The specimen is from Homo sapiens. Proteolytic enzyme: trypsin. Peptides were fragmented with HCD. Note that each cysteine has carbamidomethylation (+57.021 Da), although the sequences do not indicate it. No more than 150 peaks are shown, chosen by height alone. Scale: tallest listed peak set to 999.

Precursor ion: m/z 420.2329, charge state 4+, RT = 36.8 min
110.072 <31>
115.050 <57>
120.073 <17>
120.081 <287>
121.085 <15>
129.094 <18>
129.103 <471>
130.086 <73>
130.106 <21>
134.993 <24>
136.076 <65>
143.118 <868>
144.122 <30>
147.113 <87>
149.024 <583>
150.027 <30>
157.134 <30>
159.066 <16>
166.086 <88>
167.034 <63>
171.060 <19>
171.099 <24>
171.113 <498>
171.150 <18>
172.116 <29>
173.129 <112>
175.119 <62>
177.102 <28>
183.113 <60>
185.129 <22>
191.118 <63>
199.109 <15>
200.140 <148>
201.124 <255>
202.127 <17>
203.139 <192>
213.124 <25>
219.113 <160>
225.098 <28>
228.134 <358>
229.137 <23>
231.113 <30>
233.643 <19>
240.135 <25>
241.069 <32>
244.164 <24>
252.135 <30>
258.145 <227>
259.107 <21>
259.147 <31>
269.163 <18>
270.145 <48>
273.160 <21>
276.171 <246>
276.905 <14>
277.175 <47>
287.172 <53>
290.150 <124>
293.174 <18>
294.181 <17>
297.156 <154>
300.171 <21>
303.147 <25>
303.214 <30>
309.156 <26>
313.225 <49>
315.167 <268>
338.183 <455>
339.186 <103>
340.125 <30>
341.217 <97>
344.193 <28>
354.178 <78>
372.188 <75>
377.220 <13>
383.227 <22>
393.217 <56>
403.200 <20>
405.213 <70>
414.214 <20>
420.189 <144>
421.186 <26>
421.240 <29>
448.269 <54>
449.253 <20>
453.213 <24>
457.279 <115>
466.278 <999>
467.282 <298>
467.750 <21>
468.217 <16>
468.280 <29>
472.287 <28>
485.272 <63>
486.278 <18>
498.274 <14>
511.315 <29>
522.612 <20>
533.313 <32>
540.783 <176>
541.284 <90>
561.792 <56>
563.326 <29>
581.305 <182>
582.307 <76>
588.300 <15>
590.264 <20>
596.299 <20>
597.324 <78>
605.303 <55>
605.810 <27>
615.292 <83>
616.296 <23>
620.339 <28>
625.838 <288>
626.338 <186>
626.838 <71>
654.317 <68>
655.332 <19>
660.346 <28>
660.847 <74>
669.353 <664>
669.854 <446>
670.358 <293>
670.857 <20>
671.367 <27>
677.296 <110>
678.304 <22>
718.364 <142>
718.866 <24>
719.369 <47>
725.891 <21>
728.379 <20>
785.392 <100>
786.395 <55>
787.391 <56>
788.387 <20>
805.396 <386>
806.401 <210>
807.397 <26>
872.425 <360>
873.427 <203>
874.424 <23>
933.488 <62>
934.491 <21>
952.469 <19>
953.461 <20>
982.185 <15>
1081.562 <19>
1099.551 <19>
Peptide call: IGGISGIFKSHDYRK (prob. 99%)
Mods: none
Formula: C76H120N22O21
Monoisotopic mass: 1676.8998 Da
Precursor mass error: +1.6 ppm
Explained intensity: 66%
Bonds covered: 13 of 14
Observed mass: 1676.902 Da
Stretches of unproven order: I1-G2
Marked peaks: [(466.278, "y3"), (143.118, "a2"), (669.353, "y11(2+)"), (171.113, "b2"), (129.103, "y1-H2O"), (669.854, "y11(2+) iso1"), (805.396, "y6"), (228.134, "b3"), (467.282, "y3 iso1"), (670.358, "y11(2+) iso2"), (625.838, "y10(2+)"), (120.081, "F immonium"), (315.167, "int. GGIS"), (201.124, "int. IS"), (276.171, "int. FK"), (258.145, "int. GIS"), (806.401, "y6 iso1"), (626.338, "y10(2+) iso1"), (581.305, "y4"), (540.783, "y8(2+)"), (200.140, "a3"), (718.364, "y5"), (457.279, "a6"), (173.129, "int. IS-CO"), (341.217, "b4"), (541.284, "y8(2+) iso1"), (147.113, "y1"), (597.324, "y9(2+)"), (582.307, "y4 iso1"), (130.086, "y1-NH3"), (626.838, "y10(2+) iso2"), (405.213, "int. SGIF"), (136.076, "Y immonium"), (485.272, "b6"), (933.488, "y7"), (183.113, "int. IS-H2O"), (115.050, "int. GG"), (787.391, "y6-H2O"), (448.269, "y3-H2O"), (313.225, "a4"), (277.175, "int. FK iso1"), (719.369, "y5 iso1"), (259.147, "int. GIS iso1"), (110.072, "H immonium"), (303.214, "y2"), (144.122, "a2 iso1"), (340.125, "int. SHD"), (172.116, "b2 iso1"), (660.346, "y11-H2O(2+)"), (225.098, "int. SH"), (807.397, "y6 iso2"), (240.135, "int. GIS-H2O"), (229.137, "b3 iso1"), (130.106, "y1-H2O iso1"), (934.491, "y7 iso1"), (725.891, "y12(2+)"), (670.857, "y11(2+) iso3"), (449.253, "y3-NH3"), (788.387, "y6-H2O iso1"), (403.200, "y6(2+)"), (233.643, "y3(2+)"), (486.278, "b6 iso1"), (202.127, "int. IS iso1"), (468.217, "int. KSHD"), (121.085, "F immonium iso1")]